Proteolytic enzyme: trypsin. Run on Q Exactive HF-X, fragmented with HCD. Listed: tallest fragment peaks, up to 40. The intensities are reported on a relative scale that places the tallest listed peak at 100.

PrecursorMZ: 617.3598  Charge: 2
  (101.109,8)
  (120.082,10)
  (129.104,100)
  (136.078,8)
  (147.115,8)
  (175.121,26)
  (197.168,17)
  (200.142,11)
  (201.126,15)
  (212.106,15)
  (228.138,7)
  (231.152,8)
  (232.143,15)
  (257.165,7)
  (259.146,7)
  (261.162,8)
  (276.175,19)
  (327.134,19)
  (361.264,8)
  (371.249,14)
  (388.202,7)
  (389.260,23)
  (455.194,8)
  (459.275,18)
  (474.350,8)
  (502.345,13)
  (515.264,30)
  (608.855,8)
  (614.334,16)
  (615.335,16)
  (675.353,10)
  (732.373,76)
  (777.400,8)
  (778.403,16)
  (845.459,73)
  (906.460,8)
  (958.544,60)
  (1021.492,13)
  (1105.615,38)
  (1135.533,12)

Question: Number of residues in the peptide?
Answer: Its length is 11 residues.

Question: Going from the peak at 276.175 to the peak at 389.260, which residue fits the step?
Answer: The gap amounts to 113.085; the matching residue is leucine or isoleucine (L/I) at residue mass 113.084.

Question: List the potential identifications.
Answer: KFILGTDNIGR
How sure: very strong, 99%
Next best: none close

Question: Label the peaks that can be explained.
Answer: a1 = 101.11, imm F = 120.08, y1 = 175.12, internal NI-CO = 200.14, internal NI = 228.14, y2 = 232.14, b2-NH3 = 259.15, internal FI = 261.16, b2 = 276.18, a3 = 361.26, b3-H2O = 371.25, b3 = 389.26, y4 = 459.28, a4 = 474.35, b4 = 502.35, y6 = 675.35, y7 = 732.37, y8 = 845.46, y9 = 958.54, y10 = 1105.62

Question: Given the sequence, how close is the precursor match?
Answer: We calculate m/z 617.3511, so the error is +14.0 ppm.

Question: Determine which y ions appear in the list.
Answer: y1, y2, y4, y6, y7, y8, y9 and y10.